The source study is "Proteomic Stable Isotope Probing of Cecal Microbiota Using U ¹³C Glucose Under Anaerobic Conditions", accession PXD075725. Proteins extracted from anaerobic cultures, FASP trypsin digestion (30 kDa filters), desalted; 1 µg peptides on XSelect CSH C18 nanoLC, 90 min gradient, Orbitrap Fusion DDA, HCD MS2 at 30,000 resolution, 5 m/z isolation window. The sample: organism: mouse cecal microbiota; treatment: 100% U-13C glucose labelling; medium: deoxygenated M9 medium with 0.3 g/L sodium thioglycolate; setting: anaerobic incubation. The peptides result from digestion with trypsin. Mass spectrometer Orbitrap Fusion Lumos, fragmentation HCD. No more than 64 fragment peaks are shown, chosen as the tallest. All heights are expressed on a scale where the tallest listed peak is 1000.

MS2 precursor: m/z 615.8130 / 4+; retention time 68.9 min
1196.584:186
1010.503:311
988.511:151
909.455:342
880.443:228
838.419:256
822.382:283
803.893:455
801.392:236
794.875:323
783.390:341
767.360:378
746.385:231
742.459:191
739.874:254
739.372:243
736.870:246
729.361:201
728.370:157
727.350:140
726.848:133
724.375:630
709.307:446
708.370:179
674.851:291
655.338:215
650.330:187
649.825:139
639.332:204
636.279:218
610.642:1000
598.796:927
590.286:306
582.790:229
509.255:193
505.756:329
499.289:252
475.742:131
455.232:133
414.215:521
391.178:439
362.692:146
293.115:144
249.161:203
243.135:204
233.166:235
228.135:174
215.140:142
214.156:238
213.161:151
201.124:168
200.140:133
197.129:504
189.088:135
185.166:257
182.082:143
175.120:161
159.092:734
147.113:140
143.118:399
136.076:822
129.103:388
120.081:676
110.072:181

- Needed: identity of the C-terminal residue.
  Arginine (R)

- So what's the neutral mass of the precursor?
  2459.223 Da. Working: subtract the proton mass 1.00728 from the m/z, then multiply by 4.

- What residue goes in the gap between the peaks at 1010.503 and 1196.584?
  Gap: 186.081 | Match: tryptophan (W) | Residue mass: 186.079

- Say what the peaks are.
  175.120 [y1], 724.375 [y6], 362.692 [y6++], 838.419 [y7], 909.455 [y8], 455.232 [y8++], 1010.503 [y9], 505.756 [y9++], 1196.584 [y10], 598.796 [y10++], 655.338 [y11++], 736.870 [y12++], 801.392 [y13++], 746.385 [b6], 988.511 [b8], 590.286 [y10-NH3++], 728.370 [b6-H2O], 729.361 [b6-NH3], 185.166 [internal VL-CO], 200.140 [internal QV-CO], 213.161 [internal VL], 215.140 [internal LE-CO], 228.135 [internal QV], 243.135 [internal LE], 293.115 [internal EY], 110.072 [immonium H], 120.081 [immonium F], 136.076 [immonium Y], 159.092 [immonium W]

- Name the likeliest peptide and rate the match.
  {"QKDFQVLEYIWTANPEHSVR": "almost certain"}

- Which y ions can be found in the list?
  y1, y6, y7, y8, y9, y10, y11, y12 and y13.